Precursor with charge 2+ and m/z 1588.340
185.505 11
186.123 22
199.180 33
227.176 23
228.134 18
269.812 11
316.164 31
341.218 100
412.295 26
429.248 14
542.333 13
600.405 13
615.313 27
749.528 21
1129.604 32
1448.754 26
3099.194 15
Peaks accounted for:
199.180  a(2)
227.176  b(2)
228.134  internal-LN
316.164  internal-PFA
341.218  b(3)
429.248  internal-PFAI
600.405  y(5)
615.313  internal-PFAIAD
1129.604  y(10)
1448.754  y(13)
Peptide candidates:
1) ILNVPFAIADATSLTEAGYVGEDVENILLK, 60%
Observed mass: 3174.665 Da

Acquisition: Sample origin: Bacillus subtilis subsp. subtilis str. 168. Recorded for this sample: strain: 168. The peptides come from proteins digested with trypsin. Instrument | Q Exactive.